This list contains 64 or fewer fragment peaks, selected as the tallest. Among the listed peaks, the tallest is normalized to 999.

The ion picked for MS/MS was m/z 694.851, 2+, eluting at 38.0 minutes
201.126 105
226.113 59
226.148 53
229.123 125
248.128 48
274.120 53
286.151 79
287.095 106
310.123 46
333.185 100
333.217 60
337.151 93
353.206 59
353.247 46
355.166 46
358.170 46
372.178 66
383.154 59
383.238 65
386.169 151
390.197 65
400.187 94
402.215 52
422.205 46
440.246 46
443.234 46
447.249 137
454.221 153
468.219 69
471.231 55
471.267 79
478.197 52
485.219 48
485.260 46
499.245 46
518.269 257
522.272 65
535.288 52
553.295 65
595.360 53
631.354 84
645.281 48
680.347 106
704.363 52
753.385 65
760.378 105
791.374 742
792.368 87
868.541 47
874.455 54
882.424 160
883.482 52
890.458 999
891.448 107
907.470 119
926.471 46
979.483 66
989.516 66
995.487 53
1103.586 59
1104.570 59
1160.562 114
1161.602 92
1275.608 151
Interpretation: IDGNVVSWANWK
Reliability: high
Mods: none
Elemental formula: C64H93N17O18
Calculated mass: 1387.6884 Da
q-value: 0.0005
Order not shown by the fragments: W11-K12
Assigned peaks: 890.458 [y7] | 791.374 [y6] | 518.269 [y4] | 386.169 [internal DGNV] | 1275.608 [y11] | 447.249 [y3] | 229.123 [b2] | 1160.562 [y10] | 891.448 [y7 M+1] | 287.095 [internal DGN] | 201.126 [a2] | 333.185 [y2] | 400.187 [b4] | 792.368 [y6 M+1] | 989.516 [y8] | 383.154 [b4-17] | 1103.586 [y9] | 274.120 [internal SW] | 704.363 [y5] | 499.245 [b5]

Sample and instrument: organism=Corchorus olitorius. The sample: strain: O-4; material: seedling. The digest was prepared with trypsin. Which instrument? TripleTOF 6600.